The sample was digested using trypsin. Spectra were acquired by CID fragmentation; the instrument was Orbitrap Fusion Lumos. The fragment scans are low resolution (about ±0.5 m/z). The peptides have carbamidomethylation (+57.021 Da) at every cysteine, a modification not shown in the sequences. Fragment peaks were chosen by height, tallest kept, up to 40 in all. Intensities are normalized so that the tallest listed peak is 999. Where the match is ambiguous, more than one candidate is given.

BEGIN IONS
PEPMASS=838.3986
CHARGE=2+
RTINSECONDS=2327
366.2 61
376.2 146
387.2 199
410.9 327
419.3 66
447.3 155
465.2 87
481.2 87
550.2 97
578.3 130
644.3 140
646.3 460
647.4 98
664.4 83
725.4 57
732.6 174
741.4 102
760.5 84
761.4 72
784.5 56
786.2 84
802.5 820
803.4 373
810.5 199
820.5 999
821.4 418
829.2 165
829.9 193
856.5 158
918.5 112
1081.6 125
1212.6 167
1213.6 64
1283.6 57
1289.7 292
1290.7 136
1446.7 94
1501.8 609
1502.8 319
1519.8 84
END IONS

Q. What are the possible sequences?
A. VIYAMYDGGYRPDR
Match confidence: almost certain

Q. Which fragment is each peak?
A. 387.2 y3; 820.5 y7; 410.9 y7^2; 732.6 y12^2; 376.2 b3; 447.3 b4; 578.3 b5; 741.4 b6; 856.5 b7; 1289.7 b11; 1501.8 b13; 802.5 y7-18; 918.5 y8-17; 1081.6 y9-17; 1212.6 y10-17; 1283.6 y11-17; 1446.7 y12-17; 419.3 a4; 550.2 a5 or y9^2; 829.2 precursor-18^2; 803.4 y7-18+i; 821.4 y7+i; 1213.6 y10-17+i; 1290.7 b11+i; 1502.8 b13+i

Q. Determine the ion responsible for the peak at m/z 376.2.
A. The ion at m/z 376.2 is b3, corresponding to the first 3 residues (VIY), charge 1+.

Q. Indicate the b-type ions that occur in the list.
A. b3, b4, b5, b6, b7, b11 and b13.

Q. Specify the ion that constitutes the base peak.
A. The peak at m/z 820.5 is assigned to y7, which represents the last 7 residues (GGYRPDR), charge 1+.

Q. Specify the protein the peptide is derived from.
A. DNA gyrase subunit A (gyrA, U1FDX8), residues 66 to 79.